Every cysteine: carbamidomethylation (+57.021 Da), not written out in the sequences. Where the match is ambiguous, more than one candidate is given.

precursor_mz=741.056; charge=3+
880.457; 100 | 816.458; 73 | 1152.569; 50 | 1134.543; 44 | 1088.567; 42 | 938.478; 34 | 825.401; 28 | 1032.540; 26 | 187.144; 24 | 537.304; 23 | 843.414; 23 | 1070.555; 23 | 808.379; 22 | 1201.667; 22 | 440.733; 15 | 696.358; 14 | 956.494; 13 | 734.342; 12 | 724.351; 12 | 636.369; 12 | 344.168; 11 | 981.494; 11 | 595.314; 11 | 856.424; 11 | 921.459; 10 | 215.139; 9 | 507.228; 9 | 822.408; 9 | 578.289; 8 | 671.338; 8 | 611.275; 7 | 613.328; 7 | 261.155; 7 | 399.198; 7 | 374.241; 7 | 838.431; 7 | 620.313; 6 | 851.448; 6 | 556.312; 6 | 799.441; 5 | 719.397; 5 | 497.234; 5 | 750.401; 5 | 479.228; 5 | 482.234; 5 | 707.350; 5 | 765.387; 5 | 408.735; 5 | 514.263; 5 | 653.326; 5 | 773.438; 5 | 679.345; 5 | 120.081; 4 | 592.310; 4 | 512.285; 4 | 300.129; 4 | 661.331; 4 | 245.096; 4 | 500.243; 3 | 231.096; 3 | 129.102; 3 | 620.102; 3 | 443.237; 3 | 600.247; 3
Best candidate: TIANNVTELIGNTPM(ox)VYLNK
Probability correct: 98%
Theoretical neutral mass: 2220.1460 Da | Explained intensity: 59% | From protein: Cysteine synthase (A6XGU9) | Observed mass: 2220.146 Da
Ions assigned:
ion	m/z
y2	261.155
y3	374.241
y4	537.304
y5	636.369
y7	880.457
y7++	440.733
y8	981.494
y10	1152.569
b2	215.139
b5	514.263
b6	613.328
b8	843.414
b9	956.494
y1-H2O	129.102
y7-CH4SO	816.458
y7-CH4SO++	408.735
y10-CH4SO	1088.567
b5-NH3	497.234
b6-H2O	595.314
b7-H2O	696.358
b8-H2O	825.401
a2	187.144
internal TE	231.096
internal PM(ox)	245.096
internal ANN	300.129
internal ANNV	399.198
internal PM(ox)VY	507.228
internal PM(ox)VYL	620.313

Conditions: The sample was prepared from Polytomella sp. SAG 198.80. Conditions of this sample: strain: SAG 198.80; material: cells; medium: HBP medium with butyrate (1 gC/L); time: exponential growth phase. Proteolytic enzyme: trypsin. Spectra were acquired on Q Exactive HF.